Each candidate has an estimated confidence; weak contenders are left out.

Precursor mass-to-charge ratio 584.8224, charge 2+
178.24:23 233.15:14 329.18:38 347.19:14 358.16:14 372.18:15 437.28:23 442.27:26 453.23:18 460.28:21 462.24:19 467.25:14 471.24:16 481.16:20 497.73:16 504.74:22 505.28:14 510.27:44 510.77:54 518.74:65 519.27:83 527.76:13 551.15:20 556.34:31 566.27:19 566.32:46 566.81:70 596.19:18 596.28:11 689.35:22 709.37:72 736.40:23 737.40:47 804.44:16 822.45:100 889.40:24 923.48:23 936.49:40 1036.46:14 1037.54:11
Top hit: ERFYILNTL (0.99)
Mass error: +1.2 ppm
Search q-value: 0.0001
Source protein: Cytosolic purine 5'-nucleotidase (NT5C2, P49902)
Neutral mass: 1167.630 Da
Order not shown by the fragments: E1-Y4
Labelled peaks:
178.24 23 none
233.15 14 y2
329.18 38 y3-H2O
347.19 14 y3
358.16 14 none
372.18 15 none
437.28 23 none
442.27 26 y4-H2O
453.23 18 none
460.28 21 y4
462.24 19 none
467.25 14 none
471.24 16 none
481.16 20 none
497.73 16 none
504.74 22 none
505.28 14 none
510.27 44 b8-H2O²⁺
510.77 54 b8-H2O²⁺ 13C
518.74 65 none
519.27 83 b8²⁺
527.76 13 none
551.15 20 none
556.34 31 y5-NH3
566.27 19 none
566.32 46 none
566.81 70 none
596.19 18 none
596.28 11 b4
689.35 22 none
709.37 72 b5
736.40 23 none
737.40 47 none
804.44 16 b6-H2O
822.45 100 b6
889.40 24 none
923.48 23 none
936.49 40 b7
1036.46 14 none
1037.54 11 b8

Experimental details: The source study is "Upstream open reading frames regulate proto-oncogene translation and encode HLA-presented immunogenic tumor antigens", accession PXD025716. organism=Homo sapiens. Immunopeptidome study searching for HLA class I ligands derived from upstream open reading frames (uORFs) in malignant and benign tissues to find tumor-associated antigens. This deposit holds only benign CD34-enriched hematopoietic progenitor cells from five donors, each measured in 3 to 5 technical replicate injections. Conditions of this sample: material: CD34-enriched hematopoietic progenitor cells from mobilized blood; clinical group: benign (no hematological malignancy); extract: HLA class I peptides (W6/32 immunoaffinity); method: nano-LC-MS/MS, Orbitrap Fusion Lumos, CID, positive. The peptides under study were measured in the absence of a protease digestion step. Precursors were fragmented using CID.